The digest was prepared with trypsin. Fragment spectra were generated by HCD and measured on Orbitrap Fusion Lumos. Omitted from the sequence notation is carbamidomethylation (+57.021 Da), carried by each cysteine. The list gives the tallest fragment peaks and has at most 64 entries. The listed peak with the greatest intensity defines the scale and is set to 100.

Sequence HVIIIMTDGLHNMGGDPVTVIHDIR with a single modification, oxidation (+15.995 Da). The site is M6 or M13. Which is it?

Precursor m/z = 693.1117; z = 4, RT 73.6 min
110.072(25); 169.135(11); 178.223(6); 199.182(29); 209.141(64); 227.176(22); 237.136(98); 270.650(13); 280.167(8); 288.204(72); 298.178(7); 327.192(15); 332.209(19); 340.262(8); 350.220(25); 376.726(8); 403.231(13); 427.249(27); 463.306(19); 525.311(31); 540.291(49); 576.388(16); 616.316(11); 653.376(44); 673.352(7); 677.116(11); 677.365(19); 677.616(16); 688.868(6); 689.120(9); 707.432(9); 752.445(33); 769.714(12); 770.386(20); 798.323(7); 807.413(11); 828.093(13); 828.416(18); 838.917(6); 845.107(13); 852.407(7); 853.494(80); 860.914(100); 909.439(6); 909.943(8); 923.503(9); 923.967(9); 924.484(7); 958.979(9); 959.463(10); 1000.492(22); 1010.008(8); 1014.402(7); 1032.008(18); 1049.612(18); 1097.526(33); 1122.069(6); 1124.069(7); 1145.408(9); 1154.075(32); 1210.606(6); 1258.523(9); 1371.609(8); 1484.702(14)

For y17+++ at 616.316, y14++ at 770.386 and y19++ at 1032.008, M13 gives a match and placement on M6 gives none. The modification sits at M13, so the peptide is HVIIIMTDGLHNM[Oxidation]GGDPVTVIHDIR.

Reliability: 99%
Peak assignments:
y2 288.204
y3 403.231
y4 540.291
y4++ 270.650
y5 653.376
y5++ 327.192
y6 752.445
y6++ 376.726
y7 853.494
y7++ 427.249
y9 1049.612
y9++ 525.311
y14++ 770.386
y15++ 838.917
y17++ 923.967
y17+++ 616.316
y19++ 1032.008
y20++ 1097.526
y21++ 1154.075
y21+++ 769.714
y22++ 1210.606
y22+++ 807.413
y23+++ 845.107
b2 237.136
b3 350.220
b4 463.306
b5 576.388
b6 707.432
b8 923.503
b16++ 860.914
b17++ 909.439
b18++ 958.979
y21-CH4SO++ 1122.069
b3-H2O 332.209
b16-NH3++ 852.407
b19-H2O++ 1000.492
a2 209.141
precursor-CH4SO++++ 677.116
int(II-CO) 199.182
int(II) 227.176
int(PVT-H2O) 280.167
int(PVT) 298.178
int(III) 340.262
Imm-H 110.072
precursor-CH4SO++++ 13C 677.365
precursor-CH4SO++++ 13C2 677.616
b17++ 13C 909.943